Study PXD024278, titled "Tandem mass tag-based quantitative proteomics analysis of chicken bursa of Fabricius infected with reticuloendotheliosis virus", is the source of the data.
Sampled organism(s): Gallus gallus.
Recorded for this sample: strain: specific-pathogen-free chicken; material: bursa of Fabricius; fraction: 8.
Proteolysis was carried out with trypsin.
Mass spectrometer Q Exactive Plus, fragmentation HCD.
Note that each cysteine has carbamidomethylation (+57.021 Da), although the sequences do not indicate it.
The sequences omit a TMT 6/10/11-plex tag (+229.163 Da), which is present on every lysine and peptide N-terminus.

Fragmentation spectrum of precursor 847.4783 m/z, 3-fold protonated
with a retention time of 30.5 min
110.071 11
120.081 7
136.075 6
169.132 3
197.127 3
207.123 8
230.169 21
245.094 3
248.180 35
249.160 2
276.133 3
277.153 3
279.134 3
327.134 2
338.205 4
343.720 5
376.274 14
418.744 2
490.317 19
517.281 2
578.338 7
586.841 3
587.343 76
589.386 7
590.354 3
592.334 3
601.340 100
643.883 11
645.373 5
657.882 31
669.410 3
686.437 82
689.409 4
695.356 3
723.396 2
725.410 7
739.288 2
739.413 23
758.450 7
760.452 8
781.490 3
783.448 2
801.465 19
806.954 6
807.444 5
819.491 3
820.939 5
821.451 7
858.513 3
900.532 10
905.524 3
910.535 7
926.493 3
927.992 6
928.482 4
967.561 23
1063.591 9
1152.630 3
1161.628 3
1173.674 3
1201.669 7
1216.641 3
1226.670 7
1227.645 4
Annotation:
601.340,b(9)^2+
686.437,y(4)
657.882,b(10)^2+
967.561,b(7)
739.413,b(11)^2+
230.169,tag ion
490.317,y(2)
801.465,y(5)
376.274,y(1)
110.071,immonium H
900.532,y(6)
1063.591,y(7)
589.386,y(3)
1226.670,y(8)
910.535,b(6)
1201.669,b(9)
927.992,b(14)^2+
136.075,immonium Y
343.720,y(4)^2+
820.939,b(12)^2+
1173.674,a(9)
781.490,b(5)
197.127,int. PV
592.334,b(9)-H2O^2+
169.132,int. PV-CO
669.410,y(4)-NH3
277.153,int. LY
249.160,int. LY-CO
783.448,y(5)-H2O
327.134,int. YY
Top candidate: Q[Ammonia-loss]LLLTEGPHLYYVDPVNK (0.70); anything else (0.30)
Observed mass: 2539.413 Da